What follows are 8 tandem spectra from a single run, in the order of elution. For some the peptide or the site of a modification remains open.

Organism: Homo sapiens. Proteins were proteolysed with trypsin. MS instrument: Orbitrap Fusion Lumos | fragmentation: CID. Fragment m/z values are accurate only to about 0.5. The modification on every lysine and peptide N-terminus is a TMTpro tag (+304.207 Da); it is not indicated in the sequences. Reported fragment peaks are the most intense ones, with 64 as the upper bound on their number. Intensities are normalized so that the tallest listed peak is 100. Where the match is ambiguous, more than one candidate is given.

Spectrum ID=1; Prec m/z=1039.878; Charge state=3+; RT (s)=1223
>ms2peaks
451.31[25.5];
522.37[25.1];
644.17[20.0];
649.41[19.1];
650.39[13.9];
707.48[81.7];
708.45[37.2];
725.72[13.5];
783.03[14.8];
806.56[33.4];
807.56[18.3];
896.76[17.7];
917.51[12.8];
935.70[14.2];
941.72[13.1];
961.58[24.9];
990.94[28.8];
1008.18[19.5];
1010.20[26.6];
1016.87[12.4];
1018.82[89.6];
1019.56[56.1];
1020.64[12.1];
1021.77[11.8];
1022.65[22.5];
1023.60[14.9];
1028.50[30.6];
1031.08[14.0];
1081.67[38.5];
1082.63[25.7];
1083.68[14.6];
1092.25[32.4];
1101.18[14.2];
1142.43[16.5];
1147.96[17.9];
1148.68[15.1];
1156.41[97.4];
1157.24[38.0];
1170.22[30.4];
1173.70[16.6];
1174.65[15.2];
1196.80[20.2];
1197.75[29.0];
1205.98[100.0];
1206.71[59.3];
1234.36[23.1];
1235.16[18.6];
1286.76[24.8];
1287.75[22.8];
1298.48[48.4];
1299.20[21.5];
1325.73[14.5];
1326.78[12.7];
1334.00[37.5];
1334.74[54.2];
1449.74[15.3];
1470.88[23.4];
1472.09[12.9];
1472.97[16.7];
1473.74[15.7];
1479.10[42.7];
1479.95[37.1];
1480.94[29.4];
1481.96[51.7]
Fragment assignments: 451.31 y1 +K | 522.37 y2 +A | 707.48 y4 +GQ | 806.56 y5 +V | 1081.67 y7 +FQ | 1196.80 y8 +D | 1325.73 y9 +E | 649.41 b3 +TSR | 783.03 b11^2 | 961.58 b14^2 +NNE | 1018.82 b15^2 +D | 1156.41 b17^2 +FQ | 1205.98 b18^2 +V | 1298.48 b20^2 +GQ | 1334.00 b21^2 +A | 1010.20 b15-18^2 | 708.45 y4 M+1 | 807.56 y5 M+1 | 1082.63 y7 M+1 | 1326.78 y9 M+1
Peptide matches:
* TSRPEN(+0.98)AIIYNNNEDFQVGQAK | 50%
* TSR(+0.98)PENAIIYNNNEDFQVGQAK | 20%
* TSRPENAIIYN(+0.98)NNEDFQVGQAK | 15%
* TSRPENAIIYNNN(+0.98)EDFQVGQAK | 5%
Same sequence; the site is what is uncertain.

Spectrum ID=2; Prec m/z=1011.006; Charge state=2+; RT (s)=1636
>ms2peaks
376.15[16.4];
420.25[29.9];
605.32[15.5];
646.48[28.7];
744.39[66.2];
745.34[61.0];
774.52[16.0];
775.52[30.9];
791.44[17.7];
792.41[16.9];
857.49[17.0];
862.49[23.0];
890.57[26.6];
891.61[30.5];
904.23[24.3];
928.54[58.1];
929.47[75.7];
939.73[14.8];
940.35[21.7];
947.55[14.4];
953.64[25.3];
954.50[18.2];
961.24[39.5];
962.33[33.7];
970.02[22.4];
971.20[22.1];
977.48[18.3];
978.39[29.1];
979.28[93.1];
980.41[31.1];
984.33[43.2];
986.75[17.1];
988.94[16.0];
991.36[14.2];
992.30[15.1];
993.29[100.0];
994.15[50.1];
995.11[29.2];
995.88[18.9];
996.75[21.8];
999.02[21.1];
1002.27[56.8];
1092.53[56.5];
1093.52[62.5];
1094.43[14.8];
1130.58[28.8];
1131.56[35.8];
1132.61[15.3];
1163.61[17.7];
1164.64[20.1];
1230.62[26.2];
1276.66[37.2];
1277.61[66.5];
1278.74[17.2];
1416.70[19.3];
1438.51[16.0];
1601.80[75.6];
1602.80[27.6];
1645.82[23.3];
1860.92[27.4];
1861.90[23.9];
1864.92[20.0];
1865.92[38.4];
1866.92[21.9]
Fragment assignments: 376.15 y4 | 744.39 y8 | 857.49 y9 +L | 928.54 y10 +A | 1130.58 y12 +SD | 420.25 b1 +D | 605.32 b3 +GQ | 791.44 b4 +W | 890.57 b5 +V | 977.48 b6 +S | 1092.53 b7 +D | 1163.61 b8 +A | 1276.66 b9 +L | 774.52 b4-17 | 862.49 a5
Peptide matches:
* DGQWVSDALPAAEGGSR at M+1 | 95%
Mods: only the fixed ones
Cleavages seen: 9 of 16
Residues whose order the peaks leave open: G2-Q3, P10-E13, G14-R17

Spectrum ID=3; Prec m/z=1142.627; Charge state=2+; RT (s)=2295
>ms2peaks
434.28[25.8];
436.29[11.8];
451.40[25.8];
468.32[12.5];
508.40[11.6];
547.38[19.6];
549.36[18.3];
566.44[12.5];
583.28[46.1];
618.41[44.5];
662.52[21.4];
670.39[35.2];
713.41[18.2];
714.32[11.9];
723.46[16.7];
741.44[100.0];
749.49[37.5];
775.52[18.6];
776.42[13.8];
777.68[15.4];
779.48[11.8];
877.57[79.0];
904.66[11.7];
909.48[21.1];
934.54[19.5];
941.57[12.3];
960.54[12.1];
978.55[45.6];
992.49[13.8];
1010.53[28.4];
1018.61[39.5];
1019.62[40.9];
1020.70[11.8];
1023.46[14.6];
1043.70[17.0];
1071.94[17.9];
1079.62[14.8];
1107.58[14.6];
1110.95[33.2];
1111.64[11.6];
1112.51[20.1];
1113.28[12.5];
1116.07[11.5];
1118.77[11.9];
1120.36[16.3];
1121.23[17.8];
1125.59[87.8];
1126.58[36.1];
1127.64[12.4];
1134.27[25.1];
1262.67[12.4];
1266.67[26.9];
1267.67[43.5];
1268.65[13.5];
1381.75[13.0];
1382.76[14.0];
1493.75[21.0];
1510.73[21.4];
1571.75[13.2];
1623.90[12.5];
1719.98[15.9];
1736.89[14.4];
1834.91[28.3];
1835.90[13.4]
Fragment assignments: 451.40 y1 +K | 566.44 y2 +D | 779.48 y4 +NV | 1266.67 y9 | 1381.75 y10 +D | 436.29 b1 +M | 549.36 b2 +I | 662.52 b3 +L | 775.52 b4 +I | 1018.61 b6 +QD | 434.28 y1-17 | 1382.76 y10 M+1
Peptide matches:
* MILIQDGSQNTNVDK | 90%
Mods: only the fixed ones
Cleavages seen: 9 of 14
Residues whose order the peaks leave open: G7-T11, N12-V13

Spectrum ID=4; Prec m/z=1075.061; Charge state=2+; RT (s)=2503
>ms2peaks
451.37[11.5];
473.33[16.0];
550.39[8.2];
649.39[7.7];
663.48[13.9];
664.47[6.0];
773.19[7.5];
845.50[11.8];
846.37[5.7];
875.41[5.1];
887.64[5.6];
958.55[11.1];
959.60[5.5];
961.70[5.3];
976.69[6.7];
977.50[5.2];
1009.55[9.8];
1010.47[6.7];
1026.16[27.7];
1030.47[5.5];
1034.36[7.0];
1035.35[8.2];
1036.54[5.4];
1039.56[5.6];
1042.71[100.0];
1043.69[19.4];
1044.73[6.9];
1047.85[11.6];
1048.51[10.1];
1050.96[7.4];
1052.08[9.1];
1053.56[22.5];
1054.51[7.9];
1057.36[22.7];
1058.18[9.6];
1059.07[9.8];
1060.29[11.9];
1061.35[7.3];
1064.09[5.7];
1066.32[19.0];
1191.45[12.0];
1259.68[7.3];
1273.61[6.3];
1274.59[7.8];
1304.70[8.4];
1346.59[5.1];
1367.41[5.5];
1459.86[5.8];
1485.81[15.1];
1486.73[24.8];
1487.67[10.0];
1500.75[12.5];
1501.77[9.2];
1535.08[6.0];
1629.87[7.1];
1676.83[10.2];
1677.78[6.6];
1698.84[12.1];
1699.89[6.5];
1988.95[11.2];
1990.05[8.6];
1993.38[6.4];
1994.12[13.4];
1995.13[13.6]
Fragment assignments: 473.33 y4 | 1191.45 y11 | 1304.70 y12 +I | 1500.75 y14 +PV | 649.39 b3 +TEN | 845.50 b5 +PV | 958.55 b6 +I | 1259.68 b9 +MGL | 1346.59 b10 +S | 1676.83 b13 +SQN(+0.98) | 1066.32 p-18^2 | 846.37 b5 M+1 | 959.60 b6 M+1 | 1501.77 y14 M+1 | 1677.78 b13 M+1
Peptide matches:
* TENPVIMGLSSQN(+0.98)GQLR | 80%

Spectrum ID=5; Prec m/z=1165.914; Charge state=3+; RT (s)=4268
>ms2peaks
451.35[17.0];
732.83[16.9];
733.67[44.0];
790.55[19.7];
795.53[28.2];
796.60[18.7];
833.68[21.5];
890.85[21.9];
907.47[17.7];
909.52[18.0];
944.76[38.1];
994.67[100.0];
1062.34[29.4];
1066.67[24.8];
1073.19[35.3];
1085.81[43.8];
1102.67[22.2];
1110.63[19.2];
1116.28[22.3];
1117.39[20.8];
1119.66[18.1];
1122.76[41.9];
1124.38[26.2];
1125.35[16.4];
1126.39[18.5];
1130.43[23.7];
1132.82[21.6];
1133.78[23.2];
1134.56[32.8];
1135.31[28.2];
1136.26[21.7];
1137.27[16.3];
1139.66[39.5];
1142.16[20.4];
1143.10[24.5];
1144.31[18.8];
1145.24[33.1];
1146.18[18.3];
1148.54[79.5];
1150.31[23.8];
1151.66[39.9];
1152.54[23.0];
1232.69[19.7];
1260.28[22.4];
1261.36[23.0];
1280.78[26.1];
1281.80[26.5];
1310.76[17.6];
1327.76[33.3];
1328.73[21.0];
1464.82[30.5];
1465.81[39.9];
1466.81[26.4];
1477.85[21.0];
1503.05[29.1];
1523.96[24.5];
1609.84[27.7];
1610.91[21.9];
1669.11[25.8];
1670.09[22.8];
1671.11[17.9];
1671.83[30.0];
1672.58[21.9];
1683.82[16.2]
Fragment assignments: 451.35 y1 +K | 795.53 y5 | 1280.78 y10 | 1464.82 y12 +PS | 833.68 y14^2 +SN | 907.47 y15^2 +F | 1151.66 y19^2 | 796.60 y5 M+1 | 1281.80 y10 M+1
Peptide matches:
* LWTSASDQQMTEFSNPSPSTSISAEGK at M+1 | 30%

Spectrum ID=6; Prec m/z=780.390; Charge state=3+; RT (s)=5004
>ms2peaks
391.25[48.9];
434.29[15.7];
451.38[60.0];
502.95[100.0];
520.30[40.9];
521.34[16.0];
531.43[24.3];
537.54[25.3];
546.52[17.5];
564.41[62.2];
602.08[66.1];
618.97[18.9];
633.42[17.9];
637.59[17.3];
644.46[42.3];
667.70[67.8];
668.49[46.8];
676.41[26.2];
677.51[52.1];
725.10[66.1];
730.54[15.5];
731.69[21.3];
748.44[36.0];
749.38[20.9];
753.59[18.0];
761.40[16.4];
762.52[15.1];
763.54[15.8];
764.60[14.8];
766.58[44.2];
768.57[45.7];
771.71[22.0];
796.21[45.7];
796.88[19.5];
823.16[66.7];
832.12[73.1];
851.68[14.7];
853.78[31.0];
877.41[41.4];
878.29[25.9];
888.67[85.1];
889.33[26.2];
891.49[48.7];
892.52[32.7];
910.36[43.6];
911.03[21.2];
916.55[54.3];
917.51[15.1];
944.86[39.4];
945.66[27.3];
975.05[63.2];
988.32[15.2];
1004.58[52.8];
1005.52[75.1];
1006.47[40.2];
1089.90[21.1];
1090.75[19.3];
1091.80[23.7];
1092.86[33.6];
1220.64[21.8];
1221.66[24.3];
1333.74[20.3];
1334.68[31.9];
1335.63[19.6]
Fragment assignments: 391.25 y3 +SER | 520.30 y4 +E | 633.42 y5 +L | 748.44 y6 +D | 877.41 y7 +E | 725.10 y12^2 | 434.29 b1 +E | 676.41 b3 +LE | 763.54 b4 +S | 891.49 b5 +Q | 1004.58 b6 +I | 546.52 b7^2 +S | 1220.64 b8 +E | 1333.74 b9 +L | 667.70 b9^2 | 796.88 b11^2 +Q(+0.98)E | 853.78 b12^2 +D | 910.36 b13^2 +L | 975.05 b14^2 +E | 602.08 b8-18^2 | 521.34 y4 M+1 | 749.38 y6 M+1 | 878.29 y7 M+1 | 892.52 b5 M+1
Peptide matches:
* ELESQISELQ(+0.98)EDLESER | 80%
* ELESQISELQEDLESER at M+1 | 10%

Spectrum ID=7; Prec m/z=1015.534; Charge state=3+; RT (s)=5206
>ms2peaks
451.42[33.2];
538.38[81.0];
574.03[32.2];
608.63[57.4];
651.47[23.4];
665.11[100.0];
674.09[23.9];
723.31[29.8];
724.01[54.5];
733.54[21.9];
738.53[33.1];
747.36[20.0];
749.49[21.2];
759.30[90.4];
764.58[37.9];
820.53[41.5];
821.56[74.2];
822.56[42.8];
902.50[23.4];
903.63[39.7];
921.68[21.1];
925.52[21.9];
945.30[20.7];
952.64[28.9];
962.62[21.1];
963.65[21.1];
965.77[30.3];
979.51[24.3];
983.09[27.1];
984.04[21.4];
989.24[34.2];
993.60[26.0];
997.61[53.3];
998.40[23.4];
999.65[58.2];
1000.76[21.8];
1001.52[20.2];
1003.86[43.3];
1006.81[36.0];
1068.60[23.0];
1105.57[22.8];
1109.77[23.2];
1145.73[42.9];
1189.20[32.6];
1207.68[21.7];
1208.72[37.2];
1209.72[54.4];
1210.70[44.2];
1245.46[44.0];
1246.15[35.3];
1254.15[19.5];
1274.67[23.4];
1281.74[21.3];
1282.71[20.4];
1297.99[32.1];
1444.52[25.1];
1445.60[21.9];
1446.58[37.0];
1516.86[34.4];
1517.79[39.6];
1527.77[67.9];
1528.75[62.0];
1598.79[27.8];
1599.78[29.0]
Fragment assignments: 451.42 y1 +K | 538.38 y2 +S | 1527.77 y11 | 764.58 y11^2 | 1598.79 y12 +A | 733.54 b4 | 999.65 b6 +HE | 574.03 b7^2 +F | 674.09 b9^2 +SL | 723.31 b10^2 +V | 1516.86 b11 +A | 759.30 b11^2 | 979.51 b15^2 | 1189.20 b19^2 | 1068.60 y7-18 | 1000.76 b6 M+1 | 1517.79 b11 M+1 | 1528.75 y11 M+1 | 1599.78 y12 M+1
Peptide matches:
* LDLSHEFSLVAPNTEANSFESK at M+1 | 90%
Mods: only the fixed ones
Cleavages seen: 10 of 21
Residues whose order the peaks leave open: L1-S4, H5-E6, S8-L9, P12-E15, A16-F19

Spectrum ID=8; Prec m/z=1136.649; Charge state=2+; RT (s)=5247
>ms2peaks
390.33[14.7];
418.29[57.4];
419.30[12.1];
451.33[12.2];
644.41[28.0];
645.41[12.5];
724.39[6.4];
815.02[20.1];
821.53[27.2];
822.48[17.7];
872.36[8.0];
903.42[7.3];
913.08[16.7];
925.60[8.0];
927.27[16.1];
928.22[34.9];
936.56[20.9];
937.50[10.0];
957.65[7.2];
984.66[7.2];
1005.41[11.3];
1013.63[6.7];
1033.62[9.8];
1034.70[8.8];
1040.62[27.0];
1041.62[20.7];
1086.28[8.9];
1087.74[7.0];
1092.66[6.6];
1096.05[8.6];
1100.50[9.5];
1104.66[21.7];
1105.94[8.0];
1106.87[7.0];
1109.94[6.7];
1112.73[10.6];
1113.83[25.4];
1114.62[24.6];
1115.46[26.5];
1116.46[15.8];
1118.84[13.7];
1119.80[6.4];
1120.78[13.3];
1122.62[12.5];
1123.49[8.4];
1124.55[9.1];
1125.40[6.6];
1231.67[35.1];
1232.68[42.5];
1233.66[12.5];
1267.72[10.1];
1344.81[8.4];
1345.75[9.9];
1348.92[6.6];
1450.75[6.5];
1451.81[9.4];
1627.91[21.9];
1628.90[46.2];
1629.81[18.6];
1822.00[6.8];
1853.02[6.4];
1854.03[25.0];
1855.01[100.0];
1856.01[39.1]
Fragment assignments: 451.33 y1 +K | 822.48 y4 +LQ(+0.98)E | 937.50 y5 +D | 1232.68 y8 +TPP | 1345.75 y9 +I | 1628.90 y11 +PW | 815.02 y11^2 | 1855.01 y13 +PE | 928.22 y13^2 | 418.29 b1 +I | 644.41 b3 +PE | 1040.62 b6 +PWI | 1450.75 b10 | 1822.00 b13 +LQ(+0.98)E | 724.39 b4-17 | 390.33 a1 | 419.30 b1 M+1 | 645.41 b3 M+1 | 1041.62 b6 M+1 | 1233.66 y8 M+1 | 1629.81 y11 M+1 | 1856.01 y13 M+1
Peptide matches:
* IPEPWITPPDLQ(+0.98)EK | 60%
* IPEPWITPPDLQEK at M+1 | 30%
Deamidation and a 13C precursor both add about 1 Da.